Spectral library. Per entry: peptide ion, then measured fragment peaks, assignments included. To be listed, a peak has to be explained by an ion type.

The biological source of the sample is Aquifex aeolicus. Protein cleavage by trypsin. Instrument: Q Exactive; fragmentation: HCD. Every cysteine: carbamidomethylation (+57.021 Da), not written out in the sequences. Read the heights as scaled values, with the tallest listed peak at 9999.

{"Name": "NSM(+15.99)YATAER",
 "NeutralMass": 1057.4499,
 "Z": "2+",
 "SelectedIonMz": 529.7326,
 "msms": [[710.346,9999,"y6"],[175.119,7486,"y1"],[547.285,5417,"y5"],[476.246,3610,"y4"],[202.082,3058,"b2"]]}
Probability correct: 99%

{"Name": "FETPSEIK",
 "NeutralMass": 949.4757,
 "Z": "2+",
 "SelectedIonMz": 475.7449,
 "msms": [[249.123,9999,"a2"],[674.371,8300,"y6"],[573.324,6811,"y5"],[277.118,6005,"b2"],[260.197,2359,"y2"],[803.412,2346,"y7"],[314.134,1875,"internal PSE"],[785.402,1835,"y7-H2O"],[415.183,1483,"internal ETPS"],[656.362,1099,"y6-H2O"],[427.220,1031,"internal PSEI"],[287.165,857,"y5 2+"],[328.684,782,"y6-H2O 2+"],[296.123,668,"internal PSE-H2O"],[378.166,584,"b3"],[389.241,559,"y3"],[171.113,509,"internal TP-CO"],[371.231,492,"y3-H2O"],[185.092,489,"internal PS"],[555.313,384,"y5-H2O"],[466.740,337,"prec-H2O 2+"],[199.107,335,"internal TP"],[337.689,333,"y6 2+"],[217.082,313,"internal SE"]]}
Probability correct: 99%

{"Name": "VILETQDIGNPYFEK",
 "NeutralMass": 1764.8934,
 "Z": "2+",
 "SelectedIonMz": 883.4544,
 "msms": [[213.160,9999,"b2"],[683.339,8876,"y5"],[185.165,8075,"a2"],[854.404,7177,"y7"],[1311.623,4704,"y11"],[1082.512,4016,"y9"],[258.144,3144,"y2-H2O"],[967.486,3056,"y8"],[1440.671,2785,"y12"],[243.134,2644,"internal LE"],[423.223,2541,"y3"],[326.244,1996,"b3"],[276.155,1789,"y2"],[1210.572,1770,"y10"],[1193.550,1295,"y10-NH3"],[797.383,1291,"y6"],[455.288,1143,"b4"],[537.235,1079,"internal PYFE"],[799.418,1031,"b7"],[215.138,1013,"internal LE-CO"],[227.175,944,"internal IL"],[345.139,865,"internal TQD"],[230.114,802,"internal TQ"],[1423.646,715,"y12-NH3"],[1192.567,686,"y10-H2O"],[244.091,684,"internal QD"],[356.219,676,"internal ILE"],[326.171,664,"internal LET-H2O"],[344.182,630,"internal LET"],[665.334,551,"y5-H2O"]]}
Probability correct: 99%

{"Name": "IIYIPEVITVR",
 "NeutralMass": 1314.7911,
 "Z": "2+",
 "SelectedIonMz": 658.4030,
 "msms": [[813.482,9999,"y7"],[227.175,3867,"b2"],[1089.629,3823,"y9"],[199.180,2790,"a2"],[390.238,2636,"b3"],[926.567,1201,"y8"],[407.245,1122,"y7 2+"],[249.159,1077,"internal IY-CO"],[587.389,691,"y5"],[277.154,513,"internal IY"],[175.119,471,"y1"],[229.117,319,"internal EV"],[201.123,312,"internal TV"],[716.430,306,"y6"],[227.102,299,"internal PE"],[326.171,271,"internal PEV"],[398.241,228,"y7-H2O 2+"],[488.318,180,"y4"],[183.149,172,"internal IP-CO"],[211.144,166,"internal IP"],[1202.703,150,"y10"],[439.256,130,"internal IPEV"],[199.108,125,"internal PE-CO"]]}
Probability correct: 99%

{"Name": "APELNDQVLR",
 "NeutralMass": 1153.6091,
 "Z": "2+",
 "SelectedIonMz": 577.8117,
 "msms": [[542.293,9999,"y9 2+"],[857.483,8798,"y7"],[986.525,8749,"y8"],[744.399,7607,"y6"],[227.102,3847,"internal PE"],[169.097,3127,"b2"],[298.139,2917,"b3"],[630.357,2401,"y5"],[515.329,2347,"y4"],[199.108,1864,"internal PE-CO"],[175.119,1744,"y1"],[968.516,1188,"y8-H2O"],[288.203,1069,"y2"],[340.186,1055,"internal PEL"],[533.783,938,"y9-NH3 2+"],[1083.579,930,"y9"],[533.289,929,"y9-H2O 2+"],[215.139,852,"internal EL-CO"],[411.224,773,"b4"],[387.270,742,"y3"],[383.228,723,"a4"],[727.370,465,"y6-NH3"],[280.129,449,"b3-H2O"],[243.134,317,"internal EL"],[270.144,295,"a3"],[840.453,291,"y7-NH3"],[498.305,247,"y4-NH3"],[457.207,226,"internal NDQV"],[640.292,220,"b6"],[525.266,209,"b5"]]}
Probability correct: 99%